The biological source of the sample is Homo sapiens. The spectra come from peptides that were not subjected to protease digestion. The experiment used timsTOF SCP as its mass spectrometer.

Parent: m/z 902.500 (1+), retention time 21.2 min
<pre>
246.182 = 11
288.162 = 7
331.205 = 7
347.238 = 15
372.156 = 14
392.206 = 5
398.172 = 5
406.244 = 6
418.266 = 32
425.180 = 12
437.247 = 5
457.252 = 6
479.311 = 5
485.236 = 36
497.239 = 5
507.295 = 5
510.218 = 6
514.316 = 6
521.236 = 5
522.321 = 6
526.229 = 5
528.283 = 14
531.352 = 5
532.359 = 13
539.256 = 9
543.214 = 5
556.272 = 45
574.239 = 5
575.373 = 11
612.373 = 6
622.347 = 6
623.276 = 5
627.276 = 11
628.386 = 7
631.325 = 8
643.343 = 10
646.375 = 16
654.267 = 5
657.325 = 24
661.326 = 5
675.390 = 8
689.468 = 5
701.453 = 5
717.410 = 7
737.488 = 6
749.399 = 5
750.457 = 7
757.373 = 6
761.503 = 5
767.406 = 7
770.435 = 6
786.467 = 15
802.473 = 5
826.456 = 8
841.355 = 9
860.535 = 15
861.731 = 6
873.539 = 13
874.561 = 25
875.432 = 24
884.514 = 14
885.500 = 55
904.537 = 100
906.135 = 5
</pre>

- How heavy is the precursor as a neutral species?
  A neutral mass of 901.493 Da follows from (m/z − 1.00728) × 1.

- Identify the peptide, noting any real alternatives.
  {"GQADLATKV": "secure"}

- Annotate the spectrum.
  246.182	y2
347.238	y3
372.156	b4
418.266	y4
485.236	b5
514.316	y5-NH3
528.283	a6
531.352	y5
539.256	b6-NH3
556.272	b6
646.375	y6
657.325	b7
717.410	y7
767.406	b8-H2O

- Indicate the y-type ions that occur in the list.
  y2, y3, y4, y5, y6 and y7.

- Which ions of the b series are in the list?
  b4, b5, b6 and b7.